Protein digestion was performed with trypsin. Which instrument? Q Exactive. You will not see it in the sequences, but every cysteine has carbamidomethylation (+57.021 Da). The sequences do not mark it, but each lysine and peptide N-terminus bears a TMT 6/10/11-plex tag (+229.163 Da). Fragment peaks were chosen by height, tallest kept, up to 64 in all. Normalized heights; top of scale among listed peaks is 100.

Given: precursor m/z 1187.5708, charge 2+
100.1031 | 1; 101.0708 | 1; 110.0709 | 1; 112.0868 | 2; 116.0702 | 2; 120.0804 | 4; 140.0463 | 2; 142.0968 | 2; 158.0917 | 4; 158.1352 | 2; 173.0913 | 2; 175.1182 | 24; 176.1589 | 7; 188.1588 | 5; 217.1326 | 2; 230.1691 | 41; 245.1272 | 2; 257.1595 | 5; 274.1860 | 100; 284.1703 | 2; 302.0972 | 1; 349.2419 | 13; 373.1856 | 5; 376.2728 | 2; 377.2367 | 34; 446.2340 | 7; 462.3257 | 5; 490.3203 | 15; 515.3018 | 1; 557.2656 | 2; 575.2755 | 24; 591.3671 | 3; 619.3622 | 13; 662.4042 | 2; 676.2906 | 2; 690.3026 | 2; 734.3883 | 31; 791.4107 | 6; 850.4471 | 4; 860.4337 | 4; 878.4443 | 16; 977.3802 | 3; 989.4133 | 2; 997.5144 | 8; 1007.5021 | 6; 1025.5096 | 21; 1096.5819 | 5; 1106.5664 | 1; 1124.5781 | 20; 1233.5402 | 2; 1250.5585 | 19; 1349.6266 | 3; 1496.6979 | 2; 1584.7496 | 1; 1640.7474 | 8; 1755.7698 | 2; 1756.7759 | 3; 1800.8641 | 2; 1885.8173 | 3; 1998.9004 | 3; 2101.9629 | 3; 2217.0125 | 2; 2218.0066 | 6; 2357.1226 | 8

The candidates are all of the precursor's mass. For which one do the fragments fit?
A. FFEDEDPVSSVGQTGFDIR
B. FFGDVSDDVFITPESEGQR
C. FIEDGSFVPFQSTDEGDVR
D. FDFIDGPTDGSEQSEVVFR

FIEDGSFVPFQSTDEGDVR, choice C.

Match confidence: near certain
Marked peaks: y_2 (274.1860), cleaved tag (230.1691), b_1 (377.2367), b_4 (734.3883), y_1 (175.1182), y_5 (575.2755), b_7 (1025.5096), b_8 (1124.5781), y_11 (1250.5585), b_6 (878.4443), b_2 (490.3203), a_1 (349.2419), b_3 (619.3622), a_7 (997.5144), y_15 (1640.7474), y_4 (446.2340), b_7-H2O (1007.5021), b_5 (791.4107), a_2 (462.3257), y_2-NH3 (257.1595), a_8 (1096.5819), int(PFQ) (373.1856), y_1-NH3 (158.0917), F immonium (120.0804), a_6 (850.4471), b_6-H2O (860.4337), y_16 iso1 (1756.7759), a_3 (591.3671), y_12 (1349.6266), int(PF-CO) (217.1326), y_11-NH3 (1233.5402), y_13 (1496.6979), R-NH3 immonium (112.0868), int(PF) (245.1272), int(PFQSTD) (676.2906), y_6 (690.3026), y_9-NH3 (989.4133), y_16 (1755.7698), y_5-H2O (557.2656), Q immonium (101.0708), int(EDG) (302.0972), b_8-H2O (1106.5664)